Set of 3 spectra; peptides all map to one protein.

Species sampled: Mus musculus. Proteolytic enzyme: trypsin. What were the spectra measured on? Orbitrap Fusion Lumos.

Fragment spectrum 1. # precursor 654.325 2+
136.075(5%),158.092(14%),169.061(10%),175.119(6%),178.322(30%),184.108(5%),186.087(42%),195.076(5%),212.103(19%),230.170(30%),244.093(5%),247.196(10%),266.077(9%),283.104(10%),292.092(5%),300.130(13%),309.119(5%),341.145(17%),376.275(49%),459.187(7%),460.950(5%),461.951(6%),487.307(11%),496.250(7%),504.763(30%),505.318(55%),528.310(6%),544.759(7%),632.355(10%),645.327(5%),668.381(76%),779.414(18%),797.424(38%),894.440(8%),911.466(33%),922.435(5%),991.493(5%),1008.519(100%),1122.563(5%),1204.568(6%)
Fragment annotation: 376.275 (y1 +K[TMT6plex]); 505.318 (y2 +E); 668.381 (y3 +Y); 797.424 (y4 +E); 911.466 (y5 +N); 1008.519 (y6 +P); 504.763 (y6^2+); 1122.563 (y7 +N); 186.087 (b2 +NA); 300.130 (b3 +N); 487.307 (y2-18); 779.414 (y4-18); 894.440 (y5-17); 991.493 (y6-17); 496.250 (y6-17^2+); 169.061 (b2-17); 283.104 (b3-17); 158.092 (a2); 184.108 (int. NP-28); 212.103 (int. NP); 244.093 (int. NE); 341.145 (int. PNE); 136.075 (Imm-Y); 230.170 (tag ion)
Assignment: NANPNEYEK[TMT6plex], very high

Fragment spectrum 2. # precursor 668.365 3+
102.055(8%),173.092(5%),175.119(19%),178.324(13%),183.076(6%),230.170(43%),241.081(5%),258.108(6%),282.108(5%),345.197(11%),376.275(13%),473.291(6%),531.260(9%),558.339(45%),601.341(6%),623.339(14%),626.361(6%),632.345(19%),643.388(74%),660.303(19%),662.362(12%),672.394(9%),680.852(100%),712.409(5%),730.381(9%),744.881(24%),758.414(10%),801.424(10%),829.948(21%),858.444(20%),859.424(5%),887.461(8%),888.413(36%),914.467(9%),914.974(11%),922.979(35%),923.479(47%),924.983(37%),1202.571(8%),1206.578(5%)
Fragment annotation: 175.119 (y1 +R); 643.388 (y5); 758.414 (y6 +N[Deamidated]); 558.339 (y7^2+ +K[TMT6plex]); 672.394 (y9^2+ +ID); 829.948 (y12^2+ +GEE); 345.197 (b1 +[TMT6plex]-D); 531.260 (b3 +GE); 660.303 (b4 +E); 888.413 (b6 +ID); 623.339 (b7^2+ +K[TMT6plex]); 680.852 (b8^2+ +N[Deamidated]); 744.881 (b9^2+ +Q); 801.424 (b10^2+ +I); 858.444 (b11^2+ +N); 626.361 (y5-17); 662.362 (parent-18^3+); 473.291 (int. DK[TMT6plex]); 102.055 (Imm-E); 230.170 (tag ion)
Assignment: [TMT6plex]-DGEEIDK[TMT6plex]N[Deamidated]QINIR, very high

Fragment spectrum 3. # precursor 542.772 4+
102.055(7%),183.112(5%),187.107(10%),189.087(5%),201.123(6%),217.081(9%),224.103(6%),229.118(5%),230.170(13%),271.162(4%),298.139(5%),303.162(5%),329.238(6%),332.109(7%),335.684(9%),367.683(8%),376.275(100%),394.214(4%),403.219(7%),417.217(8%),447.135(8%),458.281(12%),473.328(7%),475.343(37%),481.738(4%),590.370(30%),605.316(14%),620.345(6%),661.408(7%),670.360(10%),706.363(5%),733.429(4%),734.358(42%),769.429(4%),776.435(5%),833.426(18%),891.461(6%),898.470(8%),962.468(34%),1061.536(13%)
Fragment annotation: 376.275 (y1 +K[TMT6plex]); 475.343 (y2 +V); 590.370 (y3 +N[Deamidated]); 661.408 (y4 +A); 776.435 (y5 +D); 891.461 (y6 +D); 329.238 (b1 +[TMT6plex]-V); 458.281 (b2 +E); 605.316 (b3 +M[Oxidation]); 734.358 (b4 +E); 833.426 (b5 +V); 962.468 (b6 +E); 1061.536 (b7 +V); 670.360 (b4-64); 769.429 (b5-64); 898.470 (b6-64); 706.363 (a4); 187.107 (int. VS); 189.087 (int. SE-28); 201.123 (int. EV-28); 217.081 (int. SE); 229.118 (int. EV); 332.109 (int. SED); 447.135 (int. SEDD); 102.055 (Imm-E); 230.170 (tag ion)
Assignment: [TMT6plex]-VEM[Oxidation]EVEVSEDDAN[Deamidated]VK[TMT6plex], very high

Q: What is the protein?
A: Myosin-binding protein C, slow-type (Mybpc1, A0A571BEN1).

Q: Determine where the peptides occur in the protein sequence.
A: NANPNEYEK (203-211), VEMEVEVSEDDANVK (346-360), DGEEIDKNQINIR (845-857).

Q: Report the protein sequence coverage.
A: Covered: 37 of 1139 residues = 3%.